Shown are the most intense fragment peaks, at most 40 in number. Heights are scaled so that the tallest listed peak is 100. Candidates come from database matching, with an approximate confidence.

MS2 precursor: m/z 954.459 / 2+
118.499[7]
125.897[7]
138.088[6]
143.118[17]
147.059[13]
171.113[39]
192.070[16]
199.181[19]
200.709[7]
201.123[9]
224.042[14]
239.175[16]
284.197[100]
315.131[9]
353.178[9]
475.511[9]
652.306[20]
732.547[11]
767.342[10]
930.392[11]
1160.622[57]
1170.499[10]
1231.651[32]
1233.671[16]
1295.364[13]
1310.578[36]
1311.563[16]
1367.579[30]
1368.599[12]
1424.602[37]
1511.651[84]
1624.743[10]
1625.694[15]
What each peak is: 143.118 -> a2, 171.113 -> b2, 201.123 -> internal LS, 284.197 -> b3, 652.306 -> y5, 767.342 -> y6, 930.392 -> y7, 1310.578 -> y11, 1367.579 -> y12, 1424.602 -> y13, 1511.651 -> y14, 1624.743 -> y15
Likeliest peptide: GIILSGGPN[-17.0265]SVYDENSFR, probability 70%

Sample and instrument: Taxon: Bacillus subtilis subsp. subtilis str. 168. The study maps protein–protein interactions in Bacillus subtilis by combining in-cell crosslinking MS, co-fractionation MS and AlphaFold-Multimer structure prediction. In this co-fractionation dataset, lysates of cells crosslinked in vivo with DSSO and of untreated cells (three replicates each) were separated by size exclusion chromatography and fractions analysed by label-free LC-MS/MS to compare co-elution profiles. Conditions of this sample: strain: 168. Proteins were digested with trypsin. Run on Q Exactive.